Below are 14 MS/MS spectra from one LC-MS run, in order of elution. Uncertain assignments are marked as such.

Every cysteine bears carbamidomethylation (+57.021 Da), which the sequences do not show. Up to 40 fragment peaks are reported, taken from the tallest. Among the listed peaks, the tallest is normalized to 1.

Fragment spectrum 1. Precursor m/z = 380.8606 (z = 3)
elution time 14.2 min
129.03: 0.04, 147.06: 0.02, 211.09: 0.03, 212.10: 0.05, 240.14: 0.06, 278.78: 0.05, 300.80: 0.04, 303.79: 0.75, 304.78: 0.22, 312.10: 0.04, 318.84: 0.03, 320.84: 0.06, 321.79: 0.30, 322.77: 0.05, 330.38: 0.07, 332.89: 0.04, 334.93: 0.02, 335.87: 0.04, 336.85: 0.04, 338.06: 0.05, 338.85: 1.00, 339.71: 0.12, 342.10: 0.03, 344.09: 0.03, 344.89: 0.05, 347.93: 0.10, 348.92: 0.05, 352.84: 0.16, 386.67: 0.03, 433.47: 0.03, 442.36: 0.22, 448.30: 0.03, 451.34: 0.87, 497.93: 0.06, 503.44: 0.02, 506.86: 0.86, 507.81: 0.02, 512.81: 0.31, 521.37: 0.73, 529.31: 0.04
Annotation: nothing assigned
Interpretation: unknown

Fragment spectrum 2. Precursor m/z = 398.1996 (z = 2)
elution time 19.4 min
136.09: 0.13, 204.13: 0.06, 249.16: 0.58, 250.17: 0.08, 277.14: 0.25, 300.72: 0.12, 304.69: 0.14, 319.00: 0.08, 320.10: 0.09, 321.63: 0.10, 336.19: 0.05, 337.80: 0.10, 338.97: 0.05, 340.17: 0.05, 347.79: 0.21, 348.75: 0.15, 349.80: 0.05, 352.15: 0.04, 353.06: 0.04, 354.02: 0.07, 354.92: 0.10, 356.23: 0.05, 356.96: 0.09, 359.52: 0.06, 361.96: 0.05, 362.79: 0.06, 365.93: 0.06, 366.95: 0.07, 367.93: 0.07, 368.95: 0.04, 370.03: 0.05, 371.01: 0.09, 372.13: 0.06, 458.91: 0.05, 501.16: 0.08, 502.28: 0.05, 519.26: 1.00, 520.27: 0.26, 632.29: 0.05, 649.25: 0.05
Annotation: nothing assigned
Interpretation: unassigned

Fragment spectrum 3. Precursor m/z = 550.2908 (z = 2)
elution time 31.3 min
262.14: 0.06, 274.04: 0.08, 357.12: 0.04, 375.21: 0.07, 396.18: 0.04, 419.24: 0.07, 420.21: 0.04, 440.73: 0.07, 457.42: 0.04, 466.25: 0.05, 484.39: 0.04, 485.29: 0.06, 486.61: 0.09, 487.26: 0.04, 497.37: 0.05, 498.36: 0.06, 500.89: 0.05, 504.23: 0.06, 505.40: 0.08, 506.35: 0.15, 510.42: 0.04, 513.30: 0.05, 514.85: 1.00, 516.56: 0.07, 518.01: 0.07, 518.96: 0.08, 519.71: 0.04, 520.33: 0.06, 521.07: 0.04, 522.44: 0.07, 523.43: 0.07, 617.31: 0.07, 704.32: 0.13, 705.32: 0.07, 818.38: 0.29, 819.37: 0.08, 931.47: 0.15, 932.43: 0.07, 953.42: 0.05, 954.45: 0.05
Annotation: 514.85 y9(2+), 818.38 y7, 931.47 y8, 704.32 y6, 819.37 y7 isotope, 375.21 y3, 932.43 y8 isotope, 705.32 y6 isotope, 617.31 y5, 262.14 y2, 485.29 y4-18, 953.42 b9, 357.12 y3-18, 396.18 b4
Interpretation: APLNSNQIDK
Match confidence: very high
Alternatives: none
Cleavages seen: 8 of 9

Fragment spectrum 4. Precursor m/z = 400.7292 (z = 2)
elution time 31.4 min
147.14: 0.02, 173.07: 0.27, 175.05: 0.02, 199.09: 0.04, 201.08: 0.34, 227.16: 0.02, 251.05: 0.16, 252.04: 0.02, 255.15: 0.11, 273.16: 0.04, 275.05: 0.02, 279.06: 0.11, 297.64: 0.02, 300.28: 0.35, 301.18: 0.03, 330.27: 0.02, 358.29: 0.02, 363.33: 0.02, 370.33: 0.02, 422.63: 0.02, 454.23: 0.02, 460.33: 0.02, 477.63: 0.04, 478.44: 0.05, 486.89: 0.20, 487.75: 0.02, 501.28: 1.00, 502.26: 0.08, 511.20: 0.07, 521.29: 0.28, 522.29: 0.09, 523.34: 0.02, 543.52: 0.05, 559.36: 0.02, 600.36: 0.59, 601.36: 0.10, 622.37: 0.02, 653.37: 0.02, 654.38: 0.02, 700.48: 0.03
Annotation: 501.28 y4, 600.36 y5, 300.28 b3, 201.08 b2, 173.07 a2, 251.05 y4(2+), 601.36 y5 isotope, 502.26 y4 isotope, 147.14 y1
Interpretation: SLVPEQK
Match confidence: low
Alternatives: none

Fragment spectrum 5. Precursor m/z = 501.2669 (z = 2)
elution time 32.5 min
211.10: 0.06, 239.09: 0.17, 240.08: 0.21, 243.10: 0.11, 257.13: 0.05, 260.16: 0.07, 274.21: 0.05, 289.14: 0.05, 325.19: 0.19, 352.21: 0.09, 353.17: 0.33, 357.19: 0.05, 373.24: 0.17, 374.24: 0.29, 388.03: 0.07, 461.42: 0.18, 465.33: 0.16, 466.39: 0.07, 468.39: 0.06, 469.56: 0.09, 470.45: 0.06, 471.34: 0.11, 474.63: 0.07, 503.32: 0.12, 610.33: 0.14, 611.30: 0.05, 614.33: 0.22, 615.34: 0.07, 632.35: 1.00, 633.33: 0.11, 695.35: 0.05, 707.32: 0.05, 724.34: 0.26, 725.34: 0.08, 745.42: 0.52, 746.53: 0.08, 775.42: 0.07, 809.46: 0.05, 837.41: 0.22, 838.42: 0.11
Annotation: 632.35 y5, 745.42 y6, 353.17 b3-17, 374.24 y3, 724.34 b6-18, 614.33 y5-18, 837.41 b7-18, 240.08 b2-17, 373.24 y6(2+), 239.09 b2-18, 610.33 b5-18, 503.32 y4, 243.10 y2-17 or y4-18(2+), 633.33 y5 isotope, 352.21 b3-18, 746.53 y6 isotope, 260.16 y2, 357.19 y3-17, 257.13 b2
Interpretation: QQIEENLK
Match confidence: high
Alternatives: none
Cleavages seen: 5 of 7

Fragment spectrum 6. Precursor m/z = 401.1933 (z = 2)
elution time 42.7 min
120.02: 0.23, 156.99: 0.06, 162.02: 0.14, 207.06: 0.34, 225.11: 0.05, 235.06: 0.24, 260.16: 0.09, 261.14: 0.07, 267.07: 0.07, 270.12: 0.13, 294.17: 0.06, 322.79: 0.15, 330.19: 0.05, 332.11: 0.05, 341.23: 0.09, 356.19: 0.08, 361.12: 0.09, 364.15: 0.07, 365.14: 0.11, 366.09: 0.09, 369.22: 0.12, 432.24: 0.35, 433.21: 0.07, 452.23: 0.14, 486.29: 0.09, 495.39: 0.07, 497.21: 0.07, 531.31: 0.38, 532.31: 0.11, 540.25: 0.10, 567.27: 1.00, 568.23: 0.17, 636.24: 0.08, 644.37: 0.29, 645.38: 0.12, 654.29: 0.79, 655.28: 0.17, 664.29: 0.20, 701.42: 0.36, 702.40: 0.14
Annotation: 567.27 y5, 654.29 y6, 207.06 a2, 235.06 b2, 655.28 b6, 568.23 y5 isotope, 452.23 y4, 365.14 y3, 636.24 y6-18, 294.17 y2, 332.11 b3-18
Interpretation: FSDSAFK
Match confidence: very high
Alternatives: none
Cleavages seen: 6 of 6

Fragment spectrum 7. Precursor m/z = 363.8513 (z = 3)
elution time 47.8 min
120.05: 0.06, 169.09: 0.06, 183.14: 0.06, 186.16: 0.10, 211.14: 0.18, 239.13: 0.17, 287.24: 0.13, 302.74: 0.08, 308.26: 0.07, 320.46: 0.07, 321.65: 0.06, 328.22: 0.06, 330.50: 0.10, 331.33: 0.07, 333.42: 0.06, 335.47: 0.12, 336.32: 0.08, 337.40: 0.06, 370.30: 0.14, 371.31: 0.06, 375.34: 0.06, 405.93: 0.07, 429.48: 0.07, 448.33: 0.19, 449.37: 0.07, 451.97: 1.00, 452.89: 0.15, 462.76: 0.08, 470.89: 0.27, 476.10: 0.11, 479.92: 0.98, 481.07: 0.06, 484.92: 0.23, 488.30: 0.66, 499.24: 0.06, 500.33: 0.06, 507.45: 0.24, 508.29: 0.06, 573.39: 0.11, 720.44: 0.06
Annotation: 479.92 y8(2+), 470.89 y8-18(2+), 239.13 y4(2+), 370.30 b3, 287.24 y5(2+), 476.10 y4, 573.39 y5, 429.48 y7(2+), 720.44 y6, 120.05 immonium F, 499.24 b4-18
Interpretation: MTHFPSIEK
Match confidence: moderate
Alternatives: none

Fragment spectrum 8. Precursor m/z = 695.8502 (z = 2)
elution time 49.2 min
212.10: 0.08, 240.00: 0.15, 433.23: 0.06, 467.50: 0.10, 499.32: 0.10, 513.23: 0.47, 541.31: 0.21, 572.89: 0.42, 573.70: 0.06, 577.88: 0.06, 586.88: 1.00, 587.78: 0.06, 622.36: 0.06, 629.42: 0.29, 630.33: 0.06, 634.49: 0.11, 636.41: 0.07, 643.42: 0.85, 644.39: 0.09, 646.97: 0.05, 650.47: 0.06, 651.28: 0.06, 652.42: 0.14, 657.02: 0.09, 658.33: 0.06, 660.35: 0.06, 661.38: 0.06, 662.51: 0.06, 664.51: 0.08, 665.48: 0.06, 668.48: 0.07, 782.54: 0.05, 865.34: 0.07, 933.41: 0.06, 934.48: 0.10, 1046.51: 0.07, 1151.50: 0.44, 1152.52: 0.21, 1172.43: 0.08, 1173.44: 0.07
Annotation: nothing assigned
Interpretation: unassigned

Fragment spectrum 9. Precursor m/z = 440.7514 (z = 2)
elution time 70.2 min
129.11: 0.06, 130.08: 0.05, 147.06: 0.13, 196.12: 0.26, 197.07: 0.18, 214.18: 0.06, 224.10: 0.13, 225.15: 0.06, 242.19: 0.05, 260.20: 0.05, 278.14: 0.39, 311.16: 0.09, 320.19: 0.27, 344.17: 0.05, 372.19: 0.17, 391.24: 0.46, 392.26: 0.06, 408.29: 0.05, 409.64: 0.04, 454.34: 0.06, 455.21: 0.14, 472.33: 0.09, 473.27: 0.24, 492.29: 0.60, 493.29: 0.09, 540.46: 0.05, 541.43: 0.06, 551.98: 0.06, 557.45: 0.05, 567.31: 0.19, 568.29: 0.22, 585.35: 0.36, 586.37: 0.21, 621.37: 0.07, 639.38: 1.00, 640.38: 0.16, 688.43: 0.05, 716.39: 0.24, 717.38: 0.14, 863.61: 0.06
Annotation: 639.38 y5, 492.29 y4, 391.24 y3, 278.14 y2, 585.35 b5-18, 320.19 y5(2+), 473.27 b4-17, 716.39 b6-18, 372.19 b3-17, 640.38 y5 isotope, 224.10 b2-18, 147.06 y1, 493.29 y4 isotope, 472.33 b4-18, 311.16 y5-18(2+), 621.37 y5-18, 392.26 y3 isotope, 129.11 y1-18, 214.18 a2, 242.19 b2, 260.20 y2-18
Interpretation: QIFTLMK
Match confidence: high
Alternatives: none
Cleavages seen: 5 of 6

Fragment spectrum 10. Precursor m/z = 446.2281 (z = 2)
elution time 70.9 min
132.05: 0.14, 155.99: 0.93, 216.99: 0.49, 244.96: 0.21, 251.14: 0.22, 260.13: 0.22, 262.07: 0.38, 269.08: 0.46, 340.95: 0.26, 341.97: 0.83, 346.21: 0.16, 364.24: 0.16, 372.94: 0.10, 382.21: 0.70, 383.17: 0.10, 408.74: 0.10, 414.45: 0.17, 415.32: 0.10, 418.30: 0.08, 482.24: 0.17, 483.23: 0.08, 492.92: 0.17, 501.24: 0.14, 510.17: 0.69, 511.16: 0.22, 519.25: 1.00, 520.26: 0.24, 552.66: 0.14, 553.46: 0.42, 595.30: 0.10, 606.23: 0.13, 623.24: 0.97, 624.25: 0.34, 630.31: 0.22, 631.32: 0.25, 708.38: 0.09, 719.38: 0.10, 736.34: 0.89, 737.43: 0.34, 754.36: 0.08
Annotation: nothing assigned
Interpretation: unknown

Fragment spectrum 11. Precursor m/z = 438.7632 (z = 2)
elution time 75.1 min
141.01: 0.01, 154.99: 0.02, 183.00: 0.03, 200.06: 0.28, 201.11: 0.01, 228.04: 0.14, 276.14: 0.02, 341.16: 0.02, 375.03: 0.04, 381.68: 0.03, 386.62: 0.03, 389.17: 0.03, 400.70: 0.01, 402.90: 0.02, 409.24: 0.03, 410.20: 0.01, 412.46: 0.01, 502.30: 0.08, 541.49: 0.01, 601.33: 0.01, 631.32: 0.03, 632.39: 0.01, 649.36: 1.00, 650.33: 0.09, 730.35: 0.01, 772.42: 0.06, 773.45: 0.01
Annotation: 649.36 y5, 200.06 a2, 228.04 b2, 650.33 y5 isotope, 502.30 y4, 375.03 b3, 381.68 y6(2+), 631.32 y5-18, 389.17 y3, 276.14 y2, 601.33 b5, 730.35 b6
Interpretation: NIFLLEK
Match confidence: very high
Alternatives: none
Cleavages seen: 6 of 6

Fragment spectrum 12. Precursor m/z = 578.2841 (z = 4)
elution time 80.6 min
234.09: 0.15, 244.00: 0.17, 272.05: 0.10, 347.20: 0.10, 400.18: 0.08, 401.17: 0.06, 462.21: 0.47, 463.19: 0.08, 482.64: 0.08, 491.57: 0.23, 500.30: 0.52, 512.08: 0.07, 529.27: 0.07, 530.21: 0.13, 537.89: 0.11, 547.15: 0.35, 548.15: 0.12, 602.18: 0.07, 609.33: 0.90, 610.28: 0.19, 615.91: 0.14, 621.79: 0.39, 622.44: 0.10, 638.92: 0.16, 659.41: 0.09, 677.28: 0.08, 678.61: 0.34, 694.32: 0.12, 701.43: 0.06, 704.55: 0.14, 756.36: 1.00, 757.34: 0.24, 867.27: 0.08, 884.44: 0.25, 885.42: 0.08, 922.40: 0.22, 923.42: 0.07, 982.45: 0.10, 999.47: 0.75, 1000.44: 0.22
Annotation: nothing assigned
Interpretation: unidentified

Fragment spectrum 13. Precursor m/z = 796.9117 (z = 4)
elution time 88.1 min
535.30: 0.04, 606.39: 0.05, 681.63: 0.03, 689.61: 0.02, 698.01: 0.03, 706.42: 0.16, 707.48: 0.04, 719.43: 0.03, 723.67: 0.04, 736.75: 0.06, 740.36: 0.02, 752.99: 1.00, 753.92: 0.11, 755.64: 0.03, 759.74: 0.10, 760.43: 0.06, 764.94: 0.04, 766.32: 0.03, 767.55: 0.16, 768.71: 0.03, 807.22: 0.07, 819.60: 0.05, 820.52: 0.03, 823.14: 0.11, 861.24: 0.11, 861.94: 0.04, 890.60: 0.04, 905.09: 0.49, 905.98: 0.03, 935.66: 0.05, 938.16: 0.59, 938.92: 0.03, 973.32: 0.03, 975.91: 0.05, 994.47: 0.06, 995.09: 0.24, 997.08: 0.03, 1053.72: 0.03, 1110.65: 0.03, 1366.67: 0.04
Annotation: nothing assigned
Interpretation: unidentified

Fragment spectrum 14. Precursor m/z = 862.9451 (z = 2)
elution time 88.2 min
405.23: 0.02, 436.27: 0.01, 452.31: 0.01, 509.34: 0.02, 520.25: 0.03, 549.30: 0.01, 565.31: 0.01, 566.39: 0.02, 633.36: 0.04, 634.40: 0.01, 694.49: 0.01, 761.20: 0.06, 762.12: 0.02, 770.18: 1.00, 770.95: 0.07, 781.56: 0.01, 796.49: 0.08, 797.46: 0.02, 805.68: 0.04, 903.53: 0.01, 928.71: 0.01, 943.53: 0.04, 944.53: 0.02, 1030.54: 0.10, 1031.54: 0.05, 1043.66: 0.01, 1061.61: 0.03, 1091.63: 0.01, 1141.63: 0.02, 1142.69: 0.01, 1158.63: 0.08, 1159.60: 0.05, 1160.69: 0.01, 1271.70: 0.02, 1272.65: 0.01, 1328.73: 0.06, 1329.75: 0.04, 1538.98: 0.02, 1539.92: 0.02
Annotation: nothing assigned
Interpretation: not identified

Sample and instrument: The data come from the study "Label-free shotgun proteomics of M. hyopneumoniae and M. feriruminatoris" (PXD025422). Species in the dataset: Mesomycoplasma hyopneumoniae 232 and Mycoplasma feriruminatoris. Whole-proteome label-free shotgun comparison of a slow-growing mycoplasma (M. hyopneumoniae) and a fast-growing one (M. feriruminatoris) to study proteome features linked to growth rate. Cells of each species were grown in their own medium, lysed with urea or SDS buffer, with two biological replicates per condition and species. Cleavage enzyme: trypsin. Tandem mass spectra were obtained on LTQ Orbitrap Velos by means of CID fragmentation. Fragments were measured at unit resolution, so match them within 0.5 m/z.